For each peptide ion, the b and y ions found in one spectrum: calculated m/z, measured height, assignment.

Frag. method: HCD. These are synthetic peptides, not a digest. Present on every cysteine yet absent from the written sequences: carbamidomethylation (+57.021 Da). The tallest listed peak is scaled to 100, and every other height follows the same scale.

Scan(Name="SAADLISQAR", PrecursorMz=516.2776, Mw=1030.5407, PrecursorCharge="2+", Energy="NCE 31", productMz=[159.076, 175.119, 230.114, 246.156, 344.211, 345.140, 374.215, 458.225, 461.247, 571.309, 574.331, 687.415, 802.442, 873.479, 944.516], intensity=[64, 8, 15, 6, 2, 26, 10, 15, 100, 2, 94, 47, 59, 58, 2], label=["b2", "y1", "b3", "y2", "y6++", "b4", "y3", "b5", "y4", "b6", "y5", "y6", "y7", "y8", "y9"])

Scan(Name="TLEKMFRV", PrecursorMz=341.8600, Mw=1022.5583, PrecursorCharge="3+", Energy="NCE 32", productMz=[118.086, 215.139, 274.187, 340.699, 405.221, 421.256, 552.296, 680.391, 809.434], intensity=[7, 30, 12, 8, 3, 50, 100, 39, 19], label=["y1", "b2", "y2", "y5++", "y6++", "y3", "y4", "y5", "y6"])

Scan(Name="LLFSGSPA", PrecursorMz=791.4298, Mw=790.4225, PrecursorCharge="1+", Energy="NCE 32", productMz=[187.108, 227.175, 274.140, 374.244, 418.193, 461.276, 518.297, 565.262, 605.329], intensity=[100, 40, 10, 11, 4, 3, 4, 6, 12], label=["y2", "b2", "y3", "b3", "y5", "b4", "b5", "y6", "b6"])

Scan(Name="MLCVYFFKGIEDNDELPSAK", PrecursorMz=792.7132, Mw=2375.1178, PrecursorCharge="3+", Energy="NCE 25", productMz=[147.113, 218.150, 245.132, 305.182, 402.235, 405.162, 504.231, 515.319, 559.254, 573.777, 630.319, 644.361, 667.294, 708.354, 752.354, 759.388, 781.888, 814.363, 855.423, 866.889, 873.431, 931.410, 936.954, 961.431, 986.489, 988.458, 1066.504, 1117.501, 1123.046, 1146.547, 1259.632, 1287.606, 1415.701, 1562.770], intensity=[3, 1, 28, 2, 32, 44, 11, 7, 3, 2, 1, 8, 4, 10, 1, 5, 17, 3, 32, 1, 6, 2, 100, 2, 51, 9, 89, 12, 13, 3, 3, 10, 1, 1], label=["y1", "y2", "b2", "y3", "y4", "b3", "b4", "y5", "y10++", "b9++", "b10++", "y6", "b5", "y13++", "b12++", "y7", "y14++", "b6", "y15++", "b14++", "y8", "b15++", "y16++", "b7", "y17++", "y9", "y18++", "y10", "y19++", "b9", "b10", "y12", "y13", "y14"])

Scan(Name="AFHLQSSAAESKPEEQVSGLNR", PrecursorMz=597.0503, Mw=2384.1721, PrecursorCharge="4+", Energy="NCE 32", productMz=[175.119, 273.653, 289.162, 386.193, 402.246, 421.711, 457.230, 459.267, 469.256, 538.258, 546.299, 564.786, 597.314, 628.833, 645.368, 672.349, 684.346, 736.871, 742.362, 771.378, 772.389, 806.884, 807.908, 842.416, 870.913, 894.940, 902.469, 913.453, 920.447, 1031.512, 1042.495, 1128.564, 1257.622], intensity=[6, 6, 6, 2, 7, 2, 2, 33, 9, 1, 100, 7, 18, 4, 24, 7, 7, 6, 2, 8, 13, 6, 5, 12, 6, 1, 3, 9, 1, 2, 6, 21, 2], label=["y1", "y5++", "y2", "b7++", "y3", "b8++", "b9++", "y4", "b4", "b15+++", "y5", "y10++", "b5", "y11++", "y6", "y12++", "b6", "y13++", "b14++", "b7", "y14++", "b15++", "y15++", "b8", "b16++", "y17++", "y8", "b9", "b17++", "y9", "b10", "y10", "b12"])

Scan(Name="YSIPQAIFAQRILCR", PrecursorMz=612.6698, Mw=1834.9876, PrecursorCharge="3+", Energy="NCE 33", productMz=[175.119, 251.103, 532.295, 588.837, 624.356, 688.385, 736.911, 793.453, 836.969], intensity=[2, 8, 3, 4, 18, 14, 100, 6, 6], label=["y1", "b2", "y8++", "y9++", "y10++", "y11++", "y12++", "y13++", "y14++"])

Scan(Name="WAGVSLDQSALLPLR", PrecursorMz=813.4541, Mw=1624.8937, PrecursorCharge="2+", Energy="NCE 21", productMz=[258.124, 315.145, 385.256, 414.214, 498.340, 611.424, 682.461, 684.896, 729.357, 769.493, 897.552, 1012.579, 1125.663, 1128.568, 1212.695, 1241.652, 1368.785], intensity=[14, 14, 100, 29, 36, 7, 7, 14, 7, 14, 14, 29, 21, 14, 64, 36, 14], label=["b2", "b3", "y3", "b4", "y4", "y5", "y6", "y13++", "b7", "y7", "y8", "y9", "y10", "b11", "y11", "b12", "y13"])

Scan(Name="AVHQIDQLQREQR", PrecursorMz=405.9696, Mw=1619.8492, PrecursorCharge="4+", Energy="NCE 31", productMz=[171.113, 175.119, 218.619, 294.664, 303.178, 308.172, 332.674, 358.694, 415.236, 432.220, 436.230, 440.234, 453.246, 479.265, 484.255, 517.275, 536.778, 549.314, 593.320, 657.350, 664.341, 725.879, 792.400], intensity=[5, 20, 2, 8, 41, 25, 6, 50, 81, 9, 37, 2, 3, 100, 38, 5, 59, 10, 20, 35, 9, 2, 2], label=["b2", "y1", "b4++", "y4++", "y2", "b3", "b6++", "y5++", "y6++", "y3", "b4", "b11+++", "b8++", "y7++", "y11+++", "b9++", "y8++", "b5", "y9++", "y10++", "b6", "y11++", "b7"])